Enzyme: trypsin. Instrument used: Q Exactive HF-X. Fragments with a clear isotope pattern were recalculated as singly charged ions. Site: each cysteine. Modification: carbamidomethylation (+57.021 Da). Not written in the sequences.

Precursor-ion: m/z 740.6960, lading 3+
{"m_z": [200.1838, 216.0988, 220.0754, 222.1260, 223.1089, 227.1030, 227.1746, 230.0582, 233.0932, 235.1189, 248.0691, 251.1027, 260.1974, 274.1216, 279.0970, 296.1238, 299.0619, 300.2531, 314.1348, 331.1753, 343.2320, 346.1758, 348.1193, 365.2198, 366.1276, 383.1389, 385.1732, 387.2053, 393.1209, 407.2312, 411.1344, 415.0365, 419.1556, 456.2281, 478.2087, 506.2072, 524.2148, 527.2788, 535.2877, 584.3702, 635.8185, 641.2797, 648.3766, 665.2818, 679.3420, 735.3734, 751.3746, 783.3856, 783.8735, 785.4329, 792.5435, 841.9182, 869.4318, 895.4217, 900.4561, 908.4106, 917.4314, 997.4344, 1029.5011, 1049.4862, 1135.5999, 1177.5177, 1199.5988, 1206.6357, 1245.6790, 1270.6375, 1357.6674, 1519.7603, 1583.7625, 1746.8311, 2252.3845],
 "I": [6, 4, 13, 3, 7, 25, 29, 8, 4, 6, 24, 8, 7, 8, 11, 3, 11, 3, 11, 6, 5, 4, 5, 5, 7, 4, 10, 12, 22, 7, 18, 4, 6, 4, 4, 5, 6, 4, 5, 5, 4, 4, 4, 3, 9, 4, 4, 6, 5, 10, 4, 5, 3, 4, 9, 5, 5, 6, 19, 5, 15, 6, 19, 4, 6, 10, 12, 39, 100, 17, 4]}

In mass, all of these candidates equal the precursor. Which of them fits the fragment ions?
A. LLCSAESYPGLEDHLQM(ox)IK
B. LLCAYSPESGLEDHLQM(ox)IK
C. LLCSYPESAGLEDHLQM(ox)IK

Best fit: C
Looking at matched b and y ions, we get 13 for A, 12 for B and 18 for C.

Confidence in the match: 99%
What each peak is:
| m/z | ion |
|---|---|
| 260.20 | y2 |
| 407.23 | y3 |
| 535.29 | y4 |
| 648.38 | y5 |
| 785.43 | y6 |
| 900.46 | y7 |
| 1029.50 | y8 |
| 1199.60 | y10 |
| 1270.64 | y11 |
| 635.82 | y11++ |
| 1357.67 | y12 |
| 679.34 | y12++ |
| 1583.76 | y14 |
| 1746.83 | y15 |
| 917.43 | y16++ |
| 997.43 | y17++ |
| 227.17 | b2 |
| 387.21 | b3 |
| 343.23 | y3-CH4SO |
| 584.37 | y5-CH4SO |
| 1135.60 | y10-CH4SO |
| 1206.64 | y11-CH4SO |
| 1519.76 | y14-CH4SO |
| 783.39 | y14-H2O++ |
| 783.87 | y14-NH3++ |
| 456.23 | b4-H2O |
| 216.10 | int. SAG |
| 220.08 | int. CS-CO |
| 223.11 | int. SY-CO |
| 227.10 | int. PE |
| 230.06 | int. CS-H2O |
| 233.09 | int. SY-H2O |
| 248.07 | int. CS |
| 251.10 | int. SY |
| 274.12 | int. LC |
| 296.12 | int. PES-H2O |
| 314.13 | int. PES |
| 385.17 | int. PESA |
| 393.12 | int. CSY-H2O |
| 411.13 | int. CSY |
| 524.21 | int. LCSY |